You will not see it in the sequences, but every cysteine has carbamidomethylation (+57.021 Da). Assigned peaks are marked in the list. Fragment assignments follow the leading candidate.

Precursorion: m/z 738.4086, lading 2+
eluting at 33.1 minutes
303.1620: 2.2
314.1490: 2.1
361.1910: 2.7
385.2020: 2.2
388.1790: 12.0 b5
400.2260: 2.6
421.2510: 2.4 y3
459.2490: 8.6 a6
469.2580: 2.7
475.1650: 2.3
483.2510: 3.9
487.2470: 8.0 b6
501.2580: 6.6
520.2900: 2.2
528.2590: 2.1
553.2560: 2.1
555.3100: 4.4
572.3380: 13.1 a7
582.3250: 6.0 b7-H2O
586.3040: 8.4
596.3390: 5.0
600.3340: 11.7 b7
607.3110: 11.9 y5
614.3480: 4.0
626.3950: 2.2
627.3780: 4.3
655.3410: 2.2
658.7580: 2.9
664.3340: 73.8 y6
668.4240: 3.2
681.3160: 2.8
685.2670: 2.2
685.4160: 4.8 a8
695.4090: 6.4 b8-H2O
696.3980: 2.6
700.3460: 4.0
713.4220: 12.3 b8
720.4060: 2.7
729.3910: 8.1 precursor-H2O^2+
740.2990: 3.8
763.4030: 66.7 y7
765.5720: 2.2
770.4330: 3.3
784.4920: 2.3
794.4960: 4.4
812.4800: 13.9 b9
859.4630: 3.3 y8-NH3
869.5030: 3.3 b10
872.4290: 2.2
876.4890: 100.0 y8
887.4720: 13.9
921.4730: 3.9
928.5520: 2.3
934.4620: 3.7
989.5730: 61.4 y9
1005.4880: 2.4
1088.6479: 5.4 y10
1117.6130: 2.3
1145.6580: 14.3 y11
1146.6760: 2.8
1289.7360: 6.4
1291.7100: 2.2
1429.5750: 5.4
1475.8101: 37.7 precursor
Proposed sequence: VSGSGVILVGGEVFR
How sure: 99%
Elemental formula: C66H110N18O20
Theoretical neutral mass: 1474.8144 Da
Source protein: NADH dehydrogenase [ubiquinone] 1 alpha subcomplex assembly factor 3 (PDIGIT_LOCUS10965, A0A9W4XMX8)
Residues: 117-131
Taxon: Periconia digitata
Precursor neutral mass: 1474.803 Da
Order not fixed by the main ion series: V1-S4, G11-E12, V13-R15

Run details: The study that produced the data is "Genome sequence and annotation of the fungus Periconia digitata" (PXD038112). Sample organism: Periconia digitata. Proteolysis was carried out with trypsin. MS/MS acquired on timsTOF Pro.